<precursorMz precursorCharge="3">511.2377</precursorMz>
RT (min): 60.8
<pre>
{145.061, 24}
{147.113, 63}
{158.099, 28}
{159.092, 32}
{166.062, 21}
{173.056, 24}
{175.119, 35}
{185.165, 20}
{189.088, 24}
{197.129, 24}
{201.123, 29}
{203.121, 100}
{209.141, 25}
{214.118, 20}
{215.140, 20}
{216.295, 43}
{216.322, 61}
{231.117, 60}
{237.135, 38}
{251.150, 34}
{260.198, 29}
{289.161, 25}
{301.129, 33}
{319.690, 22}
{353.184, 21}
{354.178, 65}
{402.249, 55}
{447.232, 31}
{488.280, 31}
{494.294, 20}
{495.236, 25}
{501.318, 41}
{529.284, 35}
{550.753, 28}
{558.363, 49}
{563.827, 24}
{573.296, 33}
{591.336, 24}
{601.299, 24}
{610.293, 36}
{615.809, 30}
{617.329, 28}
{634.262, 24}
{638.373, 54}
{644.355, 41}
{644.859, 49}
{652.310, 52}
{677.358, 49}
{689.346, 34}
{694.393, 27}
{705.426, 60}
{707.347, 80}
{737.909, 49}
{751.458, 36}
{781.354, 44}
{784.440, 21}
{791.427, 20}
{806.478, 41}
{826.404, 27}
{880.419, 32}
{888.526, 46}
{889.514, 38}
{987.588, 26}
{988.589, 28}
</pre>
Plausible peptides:
1. DGELQYHGMPAWK: 90%
Molecular formula: C69H98N18O20S
Precursor mass error: -0.8 ppm
Matched intensity: 12%
Protein match: Protein angel homolog 1 (ANGEL1, E1B8C9)
Position in protein: 445-457
Taxon: Bos taurus
Neutral mass: 1530.691 Da
Order not fixed by the main ion series: D1-G2, L4-Q5, G8-W12
Peaks accounted for:
<pre>
{145.061, 24} = a2
{147.113, 63} = y1
{158.099, 28} = n/a
{159.092, 32} = W immonium
{166.062, 21} = n/a
{173.056, 24} = b2
{175.119, 35} = n/a
{185.165, 20} = n/a
{189.088, 24} = n/a
{197.129, 24} = n/a
{201.123, 29} = n/a
{203.121, 100} = n/a
{209.141, 25} = n/a
{214.118, 20} = n/a
{215.140, 20} = n/a
{216.295, 43} = n/a
{216.322, 61} = n/a
{231.117, 60} = n/a
{237.135, 38} = n/a
{251.150, 34} = n/a
{260.198, 29} = n/a
{289.161, 25} = n/a
{301.129, 33} = n/a
{319.690, 22} = n/a
{353.184, 21} = n/a
{354.178, 65} = n/a
{402.249, 55} = n/a
{447.232, 31} = n/a
{488.280, 31} = n/a
{494.294, 20} = n/a
{495.236, 25} = y8^2
{501.318, 41} = n/a
{529.284, 35} = n/a
{550.753, 28} = y9-NH3^2
{558.363, 49} = n/a
{563.827, 24} = n/a
{573.296, 33} = n/a
{591.336, 24} = n/a
{601.299, 24} = n/a
{610.293, 36} = n/a
{615.809, 30} = y10^2
{617.329, 28} = n/a
{634.262, 24} = n/a
{638.373, 54} = n/a
{644.355, 41} = n/a
{644.859, 49} = n/a
{652.310, 52} = n/a
{677.358, 49} = n/a
{689.346, 34} = y6
{694.393, 27} = n/a
{705.426, 60} = n/a
{707.347, 80} = n/a
{737.909, 49} = n/a
{751.458, 36} = n/a
{781.354, 44} = n/a
{784.440, 21} = n/a
{791.427, 20} = n/a
{806.478, 41} = n/a
{826.404, 27} = y7
{880.419, 32} = n/a
{888.526, 46} = n/a
{889.514, 38} = n/a
{987.588, 26} = n/a
{988.589, 28} = n/a
</pre>

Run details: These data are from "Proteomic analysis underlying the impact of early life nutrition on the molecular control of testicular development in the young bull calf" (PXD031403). Sample: Bos taurus. Conditions of this sample: material: testes parenchyma. The peptides come from proteins digested with trypsin. MS instrument: Q Exactive | fragmentation: HCD.